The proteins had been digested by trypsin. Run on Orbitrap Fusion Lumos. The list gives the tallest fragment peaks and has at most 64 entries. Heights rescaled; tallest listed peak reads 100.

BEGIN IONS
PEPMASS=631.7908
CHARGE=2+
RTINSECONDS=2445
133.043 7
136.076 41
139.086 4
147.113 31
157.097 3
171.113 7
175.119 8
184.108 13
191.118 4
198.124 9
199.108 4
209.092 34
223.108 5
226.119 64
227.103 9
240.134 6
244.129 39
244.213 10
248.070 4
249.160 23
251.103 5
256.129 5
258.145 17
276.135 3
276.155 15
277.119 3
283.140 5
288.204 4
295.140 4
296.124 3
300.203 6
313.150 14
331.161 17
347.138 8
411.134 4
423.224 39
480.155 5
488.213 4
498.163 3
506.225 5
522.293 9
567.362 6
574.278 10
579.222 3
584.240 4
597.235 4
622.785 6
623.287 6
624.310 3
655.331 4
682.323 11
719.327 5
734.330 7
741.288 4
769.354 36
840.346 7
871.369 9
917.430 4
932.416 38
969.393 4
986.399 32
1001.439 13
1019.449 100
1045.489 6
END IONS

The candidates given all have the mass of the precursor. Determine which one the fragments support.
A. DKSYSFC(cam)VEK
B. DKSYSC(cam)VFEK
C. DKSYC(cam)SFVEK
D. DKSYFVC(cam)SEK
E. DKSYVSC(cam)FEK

B, sequence DKSYSC(cam)VFEK.

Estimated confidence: almost certain, 99%
Identified fragments: 1019.449 -> y(8) | 226.119 -> b(2)-H2O | 136.076 -> Y immonium | 244.129 -> b(2) | 423.224 -> y(3) | 932.416 -> y(7) | 769.354 -> y(6) | 147.113 -> y(1) | 258.145 -> y(2)-H2O | 331.161 -> b(3) | 276.155 -> y(2) | 313.150 -> b(3)-H2O | 1001.439 -> y(8)-H2O | 682.323 -> y(5) | 574.278 -> y(9) 2+ | 227.103 -> b(2)-NH3 | 522.293 -> y(4) | 347.138 -> int SC(cam)V | 133.043 -> C(cam) immonium | 623.287 -> precursor-H2O 2+ M+1 | 622.785 -> precursor-H2O 2+ | 251.103 -> int SY | 223.108 -> int SY-CO | 248.070 -> int SC(cam) | 411.134 -> int YSC(cam) | 741.288 -> b(6) | 277.119 -> int FE | 498.163 -> int SYSC(cam)